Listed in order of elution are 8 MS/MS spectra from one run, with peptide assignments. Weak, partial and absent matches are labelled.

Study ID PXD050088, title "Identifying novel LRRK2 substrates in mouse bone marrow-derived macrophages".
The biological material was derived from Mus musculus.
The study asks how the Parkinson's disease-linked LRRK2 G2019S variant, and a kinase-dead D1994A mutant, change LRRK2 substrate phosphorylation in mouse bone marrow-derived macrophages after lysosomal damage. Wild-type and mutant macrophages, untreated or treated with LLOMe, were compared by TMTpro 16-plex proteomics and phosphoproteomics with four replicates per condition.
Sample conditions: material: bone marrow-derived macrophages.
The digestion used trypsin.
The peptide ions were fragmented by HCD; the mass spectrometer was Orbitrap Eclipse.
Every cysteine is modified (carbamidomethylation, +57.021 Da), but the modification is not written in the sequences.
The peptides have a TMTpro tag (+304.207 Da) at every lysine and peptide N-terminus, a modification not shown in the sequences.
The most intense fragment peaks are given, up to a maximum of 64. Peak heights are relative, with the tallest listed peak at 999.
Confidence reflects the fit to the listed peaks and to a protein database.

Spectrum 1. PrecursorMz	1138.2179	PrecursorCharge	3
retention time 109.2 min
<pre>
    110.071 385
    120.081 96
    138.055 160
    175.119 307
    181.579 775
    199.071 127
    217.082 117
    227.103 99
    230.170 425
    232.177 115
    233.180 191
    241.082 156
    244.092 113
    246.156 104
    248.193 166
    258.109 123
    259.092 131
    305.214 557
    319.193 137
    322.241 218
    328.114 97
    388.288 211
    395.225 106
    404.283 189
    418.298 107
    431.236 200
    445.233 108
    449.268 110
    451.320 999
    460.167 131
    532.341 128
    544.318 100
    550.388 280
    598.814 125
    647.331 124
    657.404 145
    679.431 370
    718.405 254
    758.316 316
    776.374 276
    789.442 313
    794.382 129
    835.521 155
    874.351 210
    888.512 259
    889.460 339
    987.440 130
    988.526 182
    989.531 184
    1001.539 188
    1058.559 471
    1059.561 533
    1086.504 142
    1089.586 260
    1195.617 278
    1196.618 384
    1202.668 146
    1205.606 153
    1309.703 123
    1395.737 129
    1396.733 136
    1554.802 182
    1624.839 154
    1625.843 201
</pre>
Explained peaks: 110.071 is immonium H | 175.119 is y1+ | 244.092 is internal-DAG | 246.156 is y2+ | 305.214 is cleaved tag | 431.236 is y4+ | 449.268 is b2+ | 544.318 is y5+ | 647.331 is b4-H3PO4+ | 657.404 is y6+ | 776.374 is b5-H3PO4+ | 874.351 is b5+ | 889.460 is b6-H3PO4+ | 987.440 is b6+ | 988.526 is b7-H3PO4+ | 989.531 is b7-H3PO4+ 13C | 1001.539 is y9+ | 1058.559 is y10+ | 1059.561 is y10+ 13C | 1086.504 is b7+ | 1195.617 is y11+ | 1196.618 is y11+ 13C | 1395.737 is y13+ | 1396.733 is y13+ 13C | 1624.839 is y16+ | 1625.843 is y16+ 13C
Top hit: SGS[Phospho]EEIVTDAGDLQAGTSLHGSQELLANAR as its M+2 isotope
Assignment confidence: very likely
Not ruled out: S[Phospho]GSEEIVTDAGDLQAGTSLHGSQELLANAR as its M+2 isotope (long shot)
The doubt is over which residue is modified.

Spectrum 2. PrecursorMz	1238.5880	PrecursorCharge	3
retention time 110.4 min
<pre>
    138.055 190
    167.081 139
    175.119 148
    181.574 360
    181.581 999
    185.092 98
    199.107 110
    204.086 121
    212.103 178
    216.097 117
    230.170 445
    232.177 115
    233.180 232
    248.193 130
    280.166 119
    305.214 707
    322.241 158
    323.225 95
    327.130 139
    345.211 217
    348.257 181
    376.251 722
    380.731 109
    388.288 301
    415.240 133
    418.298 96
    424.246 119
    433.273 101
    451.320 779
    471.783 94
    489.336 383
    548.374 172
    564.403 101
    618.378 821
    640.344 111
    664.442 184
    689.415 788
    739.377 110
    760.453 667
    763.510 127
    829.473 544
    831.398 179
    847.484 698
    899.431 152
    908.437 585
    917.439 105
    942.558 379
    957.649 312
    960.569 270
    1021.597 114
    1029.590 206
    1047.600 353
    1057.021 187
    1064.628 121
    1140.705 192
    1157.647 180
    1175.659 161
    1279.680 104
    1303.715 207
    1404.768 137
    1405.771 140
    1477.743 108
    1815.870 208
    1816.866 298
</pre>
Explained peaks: 199.107 is internal-TP | 216.097 is internal-SQ | 305.214 is cleaved tag | 348.257 is a1+ | 376.251 is b1+ | 451.320 is y1+ | 489.336 is b2+ | 618.378 is b3+ | 640.344 is y8++ | 664.442 is y3+ | 689.415 is b4+ | 739.377 is y10-H3PO4++ | 760.453 is b5+ | 763.510 is y4+ | 829.473 is b6-H2O+ | 847.484 is b6+ | 917.439 is y14-H3PO4++ | 942.558 is b7-H2O+ | 960.569 is b7+ | 1021.597 is y6+ | 1029.590 is b8-H2O+ | 1047.600 is b8+ | 1157.647 is b9-H2O+ | 1175.659 is b9+ | 1279.680 is y8+ | 1303.715 is b10+ | 1404.768 is b11+ | 1405.771 is b11+ 13C | 1477.743 is y10-H3PO4+
Top hit: ALEAASLSQQTPS[Phospho]LPGSDS[Phospho]EEEEEVGRK as its M+1 isotope
Assignment confidence: likely
Not ruled out: ALEAASLSQQTPSLPGS[Phospho]DS[Phospho]EEEEEVGRK as its M+1 isotope (long shot); ALEAASLSQQT[Phospho]PSLPGSDS[Phospho]EEEEEVGRK as its M+1 isotope (long shot)
The doubt is over which residue is modified.

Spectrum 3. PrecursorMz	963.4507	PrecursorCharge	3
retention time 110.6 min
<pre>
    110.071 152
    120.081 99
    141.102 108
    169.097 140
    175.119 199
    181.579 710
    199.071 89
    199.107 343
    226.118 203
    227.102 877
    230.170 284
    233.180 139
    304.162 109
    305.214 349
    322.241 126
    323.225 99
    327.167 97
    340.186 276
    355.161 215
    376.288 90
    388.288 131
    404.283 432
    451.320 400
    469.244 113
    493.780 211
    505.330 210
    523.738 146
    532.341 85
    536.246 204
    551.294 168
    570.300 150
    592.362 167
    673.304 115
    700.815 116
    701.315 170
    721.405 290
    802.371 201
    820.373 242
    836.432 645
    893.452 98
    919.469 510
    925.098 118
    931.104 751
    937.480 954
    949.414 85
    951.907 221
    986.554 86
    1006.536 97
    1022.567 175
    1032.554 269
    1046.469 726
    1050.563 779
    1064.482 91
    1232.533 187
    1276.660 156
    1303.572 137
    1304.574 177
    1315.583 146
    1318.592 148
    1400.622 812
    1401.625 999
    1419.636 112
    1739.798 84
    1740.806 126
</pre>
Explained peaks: 110.071 is immonium H | 120.081 is immonium F | 141.102 is internal-PA-CO | 169.097 is internal-PA | 175.119 is y1+ | 199.107 is internal-PE-CO | 226.118 is internal-PAG | 227.102 is internal-PE | 304.162 is y2+ | 305.214 is cleaved tag | 340.186 is internal-LPE | 355.161 is internal-PAGE | 376.288 is a1+ | 404.283 is b1+ | 505.330 is b2+ | 523.738 is y8-H3PO4++ | 536.246 is y4-H3PO4+ | 592.362 is b3+ | 673.304 is y5-H3PO4+ | 700.815 is y12-H3PO4++ | 701.315 is y12-H3PO4++ 13C | 721.405 is b4+ | 820.373 is y6-H3PO4+ | 836.432 is b5+ | 919.469 is b6-H2O+ | 937.480 is b6+ | 949.414 is y7-H3PO4+ | 1022.567 is a7+ | 1032.554 is b7-H2O+ | 1046.469 is y8-H3PO4+ | 1050.563 is b7+ | 1232.533 is y10-H3PO4+ | 1276.660 is b9+ | 1303.572 is y11-H3PO4+ | 1304.574 is y11-H3PO4+ 13C | 1400.622 is y12-H3PO4+ | 1401.625 is y12-H3PO4+ 13C | 1739.798 is y15-H3PO4+ | 1740.806 is y15-H3PO4+ 13C
Top hit: VTSEDTLPELPAGEPEFHYS[Phospho]ER as its M+1 isotope
Assignment confidence: near certain

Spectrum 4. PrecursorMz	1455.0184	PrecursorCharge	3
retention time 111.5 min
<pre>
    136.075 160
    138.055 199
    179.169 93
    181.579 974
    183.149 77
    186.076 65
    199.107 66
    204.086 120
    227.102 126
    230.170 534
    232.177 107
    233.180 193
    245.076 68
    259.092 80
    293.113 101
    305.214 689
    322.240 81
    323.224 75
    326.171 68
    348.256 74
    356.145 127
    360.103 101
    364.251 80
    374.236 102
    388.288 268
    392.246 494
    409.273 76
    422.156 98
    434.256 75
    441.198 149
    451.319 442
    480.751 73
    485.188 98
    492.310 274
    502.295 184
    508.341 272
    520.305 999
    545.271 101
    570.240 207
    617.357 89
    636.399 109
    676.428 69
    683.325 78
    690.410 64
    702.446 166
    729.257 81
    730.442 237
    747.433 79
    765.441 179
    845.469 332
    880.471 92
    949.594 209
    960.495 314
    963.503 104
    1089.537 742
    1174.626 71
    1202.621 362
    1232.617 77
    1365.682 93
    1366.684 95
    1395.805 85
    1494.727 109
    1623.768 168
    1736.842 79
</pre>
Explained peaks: 136.075 is immonium Y | 199.107 is internal-PE-CO | 227.102 is internal-PE | 245.076 is internal-DE | 259.092 is internal-EE | 293.113 is internal-YE | 305.214 is cleaved tag | 326.171 is internal-PID | 356.145 is internal-PEE | 360.103 is internal-DDE | 364.251 is a1+ | 392.246 is b1+ | 422.156 is internal-YEE | 441.198 is internal-PIDD | 451.319 is y1+ | 485.188 is internal-PEEE | 492.310 is a2+ | 502.295 is b2-H2O+ | 508.341 is y2+ | 520.305 is b2+ | 570.240 is internal-PIDDE | 617.357 is b3+ | 636.399 is y3+ | 683.325 is internal-PIDDEI | 702.446 is a4+ | 729.257 is internal-PEEEED | 730.442 is b4+ | 747.433 is y4-H2O+ | 765.441 is y4+ | 845.469 is b5+ | 880.471 is y5+ | 960.495 is b6+ | 963.503 is y6-CH4SO+ | 1089.537 is b7+ | 1174.626 is a8+ | 1202.621 is b8+ | 1365.682 is b9+ | 1366.684 is b9+ 13C | 1395.805 is y7-CH4SO+ | 1494.727 is b10+ | 1623.768 is b11+ | 1736.842 is b12+
Top hit: SQPIDDEIYEELPEEEEDTAS[Phospho]VKM[Oxidation]DEQGK as its M+1 isotope
Assignment confidence: toss-up
Not ruled out: SQPIDDEIYEELPEEEEDT[Phospho]ASVKM[Oxidation]DEQGK as its M+1 isotope (toss-up)
The doubt is over which residue is modified.

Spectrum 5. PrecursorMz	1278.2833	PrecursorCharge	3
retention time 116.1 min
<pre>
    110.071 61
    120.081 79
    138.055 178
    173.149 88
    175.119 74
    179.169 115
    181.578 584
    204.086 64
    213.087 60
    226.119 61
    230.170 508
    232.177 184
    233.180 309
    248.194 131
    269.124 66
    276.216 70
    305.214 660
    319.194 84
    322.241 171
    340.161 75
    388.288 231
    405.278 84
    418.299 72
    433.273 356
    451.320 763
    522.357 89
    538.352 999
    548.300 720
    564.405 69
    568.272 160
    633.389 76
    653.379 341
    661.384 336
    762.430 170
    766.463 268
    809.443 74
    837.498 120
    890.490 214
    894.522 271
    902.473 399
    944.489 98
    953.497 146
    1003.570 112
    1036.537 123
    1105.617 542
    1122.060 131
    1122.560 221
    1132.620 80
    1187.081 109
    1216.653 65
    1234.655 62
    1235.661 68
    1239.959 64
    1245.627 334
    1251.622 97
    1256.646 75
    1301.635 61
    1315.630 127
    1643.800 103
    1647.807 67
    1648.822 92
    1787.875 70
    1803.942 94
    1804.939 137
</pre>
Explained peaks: 269.124 is internal-PNG | 305.214 is cleaved tag | 340.161 is internal-PNGA | 405.278 is a1+ | 433.273 is b1+ | 451.320 is y1+ | 538.352 is y2+ | 548.300 is b2+ | 568.272 is internal-PNGALD | 633.389 is a3+ | 653.379 is y3+ | 661.384 is b3+ | 762.430 is b4+ | 766.463 is y4+ | 809.443 is b11++ | 837.498 is y5+ | 890.490 is b5+ | 894.522 is y6+ | 902.473 is b13++ | 1003.570 is b6+ | 1105.617 is y8+ | 1122.060 is b18-H3PO4++ | 1122.560 is b18-H3PO4++ 13C | 1132.620 is b7+ | 1216.653 is y9-H2O+ | 1234.655 is y9+ | 1235.661 is y9+ 13C | 1301.635 is y22-H3PO4++ | 1803.942 is b13+ | 1804.939 is b13+ 13C
Top hit: QDITQLEESIRADT[Phospho]PSGDEQEPNGALDSK as its M+1 isotope
Assignment confidence: likely
Not ruled out: QDITQLEESIRADTPS[Phospho]GDEQEPNGALDSK as its M+1 isotope (long shot)
The doubt is over which residue is modified.

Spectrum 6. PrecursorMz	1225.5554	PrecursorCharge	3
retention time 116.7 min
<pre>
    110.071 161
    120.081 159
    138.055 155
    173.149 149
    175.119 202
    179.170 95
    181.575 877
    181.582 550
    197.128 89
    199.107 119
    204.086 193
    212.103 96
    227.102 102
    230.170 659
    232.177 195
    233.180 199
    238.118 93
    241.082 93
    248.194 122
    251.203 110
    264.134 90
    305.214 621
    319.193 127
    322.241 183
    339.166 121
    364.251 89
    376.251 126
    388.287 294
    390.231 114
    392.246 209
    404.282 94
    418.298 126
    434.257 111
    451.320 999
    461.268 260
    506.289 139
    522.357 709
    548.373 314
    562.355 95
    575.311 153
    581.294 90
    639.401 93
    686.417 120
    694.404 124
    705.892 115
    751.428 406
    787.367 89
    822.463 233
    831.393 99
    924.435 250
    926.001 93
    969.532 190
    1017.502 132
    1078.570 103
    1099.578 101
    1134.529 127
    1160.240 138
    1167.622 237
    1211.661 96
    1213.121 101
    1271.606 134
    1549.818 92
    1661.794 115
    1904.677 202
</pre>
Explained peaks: 120.081 is immonium F | 305.214 is cleaved tag | 319.193 is y3++ | 364.251 is a1+ | 392.246 is b1+ | 451.320 is y1+ | 506.289 is b2+ | 522.357 is y2+ | 575.311 is b3-H3PO4+ | 694.404 is y4+ | 751.428 is y5+ | 822.463 is y6+ | 924.435 is b6-H3PO4+ | 969.532 is y7+ | 1211.661 is y9+ | 1213.121 is y21-H3PO4++ | 1549.818 is y13-H2O+
Top hit: SNS[Phospho]FSDEREFSAPST[Phospho]PTGTLEFAGGDAK as its M+1 isotope
Assignment confidence: long shot
Not ruled out: SNS[Phospho]FSDEREFSAPS[Phospho]TPTGTLEFAGGDAK as its M+1 isotope (long shot); SNS[Phospho]FSDEREFS[Phospho]APSTPTGTLEFAGGDAK as its M+1 isotope (long shot); SNSFSDEREFSAPST[Phospho]PT[Phospho]GTLEFAGGDAK as its M+1 isotope (long shot)
The doubt is over which residue is modified.

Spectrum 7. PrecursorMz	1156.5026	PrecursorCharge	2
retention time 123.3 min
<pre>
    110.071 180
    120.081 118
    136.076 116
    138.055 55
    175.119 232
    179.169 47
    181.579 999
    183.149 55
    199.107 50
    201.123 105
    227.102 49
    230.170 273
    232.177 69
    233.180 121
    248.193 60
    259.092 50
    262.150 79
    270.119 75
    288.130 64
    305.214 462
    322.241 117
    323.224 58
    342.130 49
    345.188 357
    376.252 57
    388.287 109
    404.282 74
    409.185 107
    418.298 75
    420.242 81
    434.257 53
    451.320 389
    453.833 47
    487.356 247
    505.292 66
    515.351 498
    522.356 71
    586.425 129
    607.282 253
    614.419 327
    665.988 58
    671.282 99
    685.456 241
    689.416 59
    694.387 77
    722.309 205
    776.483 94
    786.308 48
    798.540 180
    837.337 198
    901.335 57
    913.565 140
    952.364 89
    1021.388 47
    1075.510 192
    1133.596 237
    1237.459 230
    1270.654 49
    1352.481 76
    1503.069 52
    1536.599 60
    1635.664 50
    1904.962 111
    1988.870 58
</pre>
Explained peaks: 120.081 is immonium F | 175.119 is y1+ | 262.150 is y2+ | 305.214 is cleaved tag | 345.188 is y3-CH4SO+ | 409.185 is y3+ | 487.356 is a2+ | 515.351 is b2+ | 586.425 is a3+ | 607.282 is y5-CH4SO+ | 614.419 is b3+ | 671.282 is y5+ | 685.456 is b4+ | 722.309 is y6-CH4SO+ | 786.308 is y6+ | 798.540 is b5+ | 837.337 is y7-CH4SO+ | 901.335 is y7+ | 913.565 is b6+ | 952.364 is y8-CH4SO+
Top hit: PLVALDT[Phospho]DSDDDFDM[Oxidation]SR
Assignment confidence: likely
Not ruled out: PLVALDTDS[Phospho]DDDFDM[Oxidation]SR (long shot)
The doubt is over which residue is modified.

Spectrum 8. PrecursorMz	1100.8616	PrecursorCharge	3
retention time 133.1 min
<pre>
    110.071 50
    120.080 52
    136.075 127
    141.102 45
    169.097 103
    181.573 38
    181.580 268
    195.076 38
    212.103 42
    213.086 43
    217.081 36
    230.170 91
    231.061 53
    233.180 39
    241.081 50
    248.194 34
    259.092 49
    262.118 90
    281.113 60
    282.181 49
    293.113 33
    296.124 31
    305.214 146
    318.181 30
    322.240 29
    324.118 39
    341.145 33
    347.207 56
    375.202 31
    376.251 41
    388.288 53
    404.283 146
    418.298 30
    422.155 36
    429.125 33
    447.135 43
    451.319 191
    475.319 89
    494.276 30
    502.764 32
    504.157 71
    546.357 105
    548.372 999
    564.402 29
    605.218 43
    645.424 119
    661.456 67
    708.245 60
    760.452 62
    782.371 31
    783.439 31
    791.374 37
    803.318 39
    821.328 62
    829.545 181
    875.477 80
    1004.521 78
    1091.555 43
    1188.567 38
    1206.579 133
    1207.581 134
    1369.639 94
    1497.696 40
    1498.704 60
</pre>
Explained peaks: 136.075 is immonium Y | 141.102 is internal-PA-CO | 169.097 is internal-PA | 217.081 is internal-ES | 231.061 is internal-DD | 241.081 is internal-EE-H2O | 259.092 is internal-EE | 282.181 is internal-LPA | 305.214 is cleaved tag | 404.283 is b1+ | 447.135 is internal-DDES | 451.319 is y1+ | 475.319 is b2+ | 546.357 is b3+ | 548.372 is y2+ | 645.424 is b4+ | 661.456 is y3+ | 760.452 is b5+ | 829.545 is y5+ | 875.477 is b6+ | 1004.521 is b7+ | 1091.555 is b8+ | 1188.567 is b9-H2O+ | 1206.579 is b9+ | 1207.581 is b9+ 13C | 1369.639 is b10+ | 1497.696 is b11+ | 1498.704 is b11+ 13C
Top hit: VAAVDDESDYQTEY[Phospho]EEELPAIPK as its M+1 isotope
Assignment confidence: likely
Not ruled out: VAAVDDESDYQT[Phospho]EYEEELPAIPK as its M+1 isotope (long shot)
The doubt is over which residue is modified.